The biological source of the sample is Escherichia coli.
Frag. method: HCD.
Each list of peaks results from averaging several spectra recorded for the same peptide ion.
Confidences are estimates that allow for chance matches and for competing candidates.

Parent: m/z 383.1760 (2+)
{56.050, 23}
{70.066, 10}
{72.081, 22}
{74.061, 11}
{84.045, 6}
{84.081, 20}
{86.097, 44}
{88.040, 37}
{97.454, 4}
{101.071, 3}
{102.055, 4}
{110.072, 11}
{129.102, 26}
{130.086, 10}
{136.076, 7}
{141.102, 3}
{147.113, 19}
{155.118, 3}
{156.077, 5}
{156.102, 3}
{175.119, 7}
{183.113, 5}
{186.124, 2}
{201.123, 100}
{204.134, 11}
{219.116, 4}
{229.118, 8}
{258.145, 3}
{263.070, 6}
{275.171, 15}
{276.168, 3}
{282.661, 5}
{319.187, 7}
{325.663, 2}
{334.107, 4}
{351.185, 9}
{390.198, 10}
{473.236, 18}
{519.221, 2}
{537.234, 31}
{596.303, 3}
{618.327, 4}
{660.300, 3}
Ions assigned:
84.081,imm K-NH3
86.097,imm L/I
88.040,a1
129.102,y1-H2O
130.086,y1-NH3
147.113,y1
186.124,y2-H2O
201.123,a2
204.134,y2
229.118,b2
258.145,y3-NH3
263.070,internal-M[+15.9949]D
275.171,y3
325.663,y6++
334.107,internal-M[+15.9949]DA
390.198,y4
473.236,y5-CH4SO
519.221,y5-H2O
537.234,y5
Possible peptides:
1. DIM[+15.9949]DAGK (0.99)
Formula: C30H52N8O13S
Theoretical neutral mass: 764.3375 Da
Intensity explained: 69%
Backbone bonds with an ion: 6 of 6
Protein match: Adenylate kinase (adk, P69441)
Residues: 51-57
Species: Escherichia coli
Order not shown by the fragments: none